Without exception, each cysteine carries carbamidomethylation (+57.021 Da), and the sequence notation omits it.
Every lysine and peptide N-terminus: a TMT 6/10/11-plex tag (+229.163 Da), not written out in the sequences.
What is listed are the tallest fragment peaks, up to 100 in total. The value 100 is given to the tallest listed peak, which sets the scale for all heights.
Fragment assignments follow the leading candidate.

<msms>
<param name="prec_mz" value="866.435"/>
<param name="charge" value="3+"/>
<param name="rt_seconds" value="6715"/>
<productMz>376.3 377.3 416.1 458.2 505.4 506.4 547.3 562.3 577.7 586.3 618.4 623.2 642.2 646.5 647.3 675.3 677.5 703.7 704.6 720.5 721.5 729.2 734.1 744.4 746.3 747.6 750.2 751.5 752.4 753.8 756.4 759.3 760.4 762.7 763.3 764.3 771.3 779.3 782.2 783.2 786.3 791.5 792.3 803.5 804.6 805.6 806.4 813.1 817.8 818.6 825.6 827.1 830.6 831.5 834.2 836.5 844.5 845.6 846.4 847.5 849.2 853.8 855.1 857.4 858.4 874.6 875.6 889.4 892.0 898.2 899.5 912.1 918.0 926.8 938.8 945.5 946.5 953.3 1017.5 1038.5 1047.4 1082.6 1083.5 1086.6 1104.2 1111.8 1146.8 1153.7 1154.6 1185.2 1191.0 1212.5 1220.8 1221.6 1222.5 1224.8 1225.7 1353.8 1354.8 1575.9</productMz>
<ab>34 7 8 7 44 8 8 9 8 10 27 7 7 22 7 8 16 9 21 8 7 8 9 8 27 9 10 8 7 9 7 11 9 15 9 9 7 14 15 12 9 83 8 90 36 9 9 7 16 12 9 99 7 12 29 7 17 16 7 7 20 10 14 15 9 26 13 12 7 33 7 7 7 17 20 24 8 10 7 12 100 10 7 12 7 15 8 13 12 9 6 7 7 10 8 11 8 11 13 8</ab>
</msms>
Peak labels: 376.3 y1+, 377.3 y1+ M+1, 505.4 y2+, 506.4 y2+ M+1, 618.4 y3+, 677.5 b11++, 746.3 y4+, 763.3 b14++, 791.5 b15++, 803.5 y5+, 804.6 y5+ M+1, 806.4 b6+, 827.1 b16++, 857.4 y6-NH3+, 858.4 y6-NH3+ M+1, 874.6 y6+, 875.6 y6+ M+1, 898.2 b18++, 945.5 y7+, 946.5 y7+ M+1, 1047.4 b21++, 1082.6 b8+, 1083.5 b8+ M+1, 1111.8 b22++ or y21-H2O++, 1153.7 b9+, 1224.8 b10+, 1225.7 b10+ M+1, 1353.8 b11+
First choice: AGGEFDFEAAEGGGGAAAGQLEK
Estimated probability: 0.99
Chemical formula: C107[13C]8H175N27[15N]2O39
Share of listed intensity explained: 52%
Backbone bonds with an ion: 14 of 22
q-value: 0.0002
Neutral mass: 2596.283 Da
Order taken from the database: A1-D6, F7-E8

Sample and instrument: Species of origin: Paratrimastix pyriformis. The sample: material: cells; tmt channels: differential centrifugation subcellular fractions (LOPIT). The protease here was trypsin. Tandem mass spectra were obtained on Orbitrap Fusion by means of CID fragmentation. Low-resolution MS/MS; allow 0.5 m/z on fragment masses.